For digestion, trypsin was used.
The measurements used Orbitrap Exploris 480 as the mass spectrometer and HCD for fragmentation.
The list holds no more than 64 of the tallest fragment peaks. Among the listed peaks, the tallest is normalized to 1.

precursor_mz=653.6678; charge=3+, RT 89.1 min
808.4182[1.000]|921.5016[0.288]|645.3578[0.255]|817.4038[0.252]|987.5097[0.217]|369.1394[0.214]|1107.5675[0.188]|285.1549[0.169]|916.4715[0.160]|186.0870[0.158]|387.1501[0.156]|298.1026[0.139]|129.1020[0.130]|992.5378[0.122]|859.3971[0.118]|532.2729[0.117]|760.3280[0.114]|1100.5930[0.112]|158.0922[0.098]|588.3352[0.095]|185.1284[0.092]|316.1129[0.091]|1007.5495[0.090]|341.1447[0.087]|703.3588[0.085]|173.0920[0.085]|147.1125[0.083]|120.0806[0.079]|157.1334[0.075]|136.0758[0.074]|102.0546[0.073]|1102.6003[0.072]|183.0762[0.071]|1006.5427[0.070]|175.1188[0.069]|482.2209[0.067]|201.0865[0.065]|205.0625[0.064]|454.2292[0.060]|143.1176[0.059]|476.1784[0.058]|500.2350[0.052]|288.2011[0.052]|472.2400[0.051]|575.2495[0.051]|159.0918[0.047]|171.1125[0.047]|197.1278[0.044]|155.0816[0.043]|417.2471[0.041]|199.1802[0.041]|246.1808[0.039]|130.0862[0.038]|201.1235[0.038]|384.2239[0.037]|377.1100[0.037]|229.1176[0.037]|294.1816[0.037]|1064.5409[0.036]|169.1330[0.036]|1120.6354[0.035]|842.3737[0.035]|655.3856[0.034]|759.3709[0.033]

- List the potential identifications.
  NAVVSC[Carbamidomethyl]EVIAVNDGGVEVK (confidence 99%)

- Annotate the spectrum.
  102.0546 [E immonium]; 129.1020 [y1-18]; 130.0862 [y1-17]; 147.1125 [y1]; 158.0922 [a2]; 186.0870 [b2]; 246.1808 [y2]; 285.1549 [b3]; 377.1100 [SC[Carbamidomethyl]E internal]; 384.2239 [b4]; 454.2292 [b5-17]; 476.1784 [VSC[Carbamidomethyl]E internal]; 588.3352 [y6]; 703.3588 [y7]; 760.3280 [b7]; 817.4038 [y8]; 842.3737 [b8-17]; 859.3971 [b8]; 916.4715 [y9]; 987.5097 [y10]; 1100.5930 [y11]
Likely interfering peptide: EADAIYLDEIR (2+, m/z 654.33): 175.1188 [y1]; 201.0865 [b2]; 288.2011 [y2]; 316.1129 [b3]; 387.1501 [b4]; 417.2471 [y3]; 500.2350 [b5]; 532.2729 [y4]; 645.3578 [y5]; 808.4182 [y6]; 921.5016 [y7]; 992.5378 [y8]; 1107.5675 [y9]